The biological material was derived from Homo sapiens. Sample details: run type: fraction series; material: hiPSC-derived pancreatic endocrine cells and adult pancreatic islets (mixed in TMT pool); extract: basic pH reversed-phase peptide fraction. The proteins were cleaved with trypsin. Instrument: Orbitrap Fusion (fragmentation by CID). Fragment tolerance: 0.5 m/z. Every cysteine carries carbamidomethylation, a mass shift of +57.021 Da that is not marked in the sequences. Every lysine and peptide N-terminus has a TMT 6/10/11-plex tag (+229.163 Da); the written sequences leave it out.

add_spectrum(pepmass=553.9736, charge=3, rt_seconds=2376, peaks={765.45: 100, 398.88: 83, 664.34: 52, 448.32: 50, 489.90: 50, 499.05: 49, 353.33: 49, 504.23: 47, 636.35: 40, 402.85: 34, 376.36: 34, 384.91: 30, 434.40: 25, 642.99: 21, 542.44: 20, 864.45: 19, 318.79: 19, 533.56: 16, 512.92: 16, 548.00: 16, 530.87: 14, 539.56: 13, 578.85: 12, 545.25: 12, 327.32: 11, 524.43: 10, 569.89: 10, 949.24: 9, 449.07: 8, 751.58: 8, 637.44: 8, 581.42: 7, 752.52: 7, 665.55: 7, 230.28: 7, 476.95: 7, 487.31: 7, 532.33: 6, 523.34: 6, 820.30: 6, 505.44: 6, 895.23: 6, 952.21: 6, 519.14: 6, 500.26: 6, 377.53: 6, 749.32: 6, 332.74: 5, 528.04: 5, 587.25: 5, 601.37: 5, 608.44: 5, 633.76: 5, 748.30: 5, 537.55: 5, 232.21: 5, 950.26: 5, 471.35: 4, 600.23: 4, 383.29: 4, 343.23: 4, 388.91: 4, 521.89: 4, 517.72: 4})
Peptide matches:
  LGVHCVTCQK (prob. 0.99)
PTMs: only the fixed ones
Calculated monoisotopic mass: 1658.9002 Da
Precursor error: -0.7 ppm
Bond coverage: 8 of 9
Protein: Serine/threonine-protein kinase BRSK2 (BRSK2, Q8IWQ3)
Residues: 35-44
Measured neutral mass: 1658.899 Da
Fragment ions: 318.79 b4^2+, 343.23 b1, 376.36 y1, 377.53 y1 13C, 398.88 b5^2+, 448.32 b6^2+, 471.35 a3, 487.31 y2-17, 489.90 b7-18^2+, 499.05 b7^2+, 504.23 y2, 512.92 y6^2+, 548.00 parent-18^3+, 569.89 b8-18^2+, 578.85 b8^2+, 581.42 y7^2+, 636.35 b4, 637.44 b4 13C, 642.99 b9^2+, 664.34 y3, 765.45 y4, 864.45 y5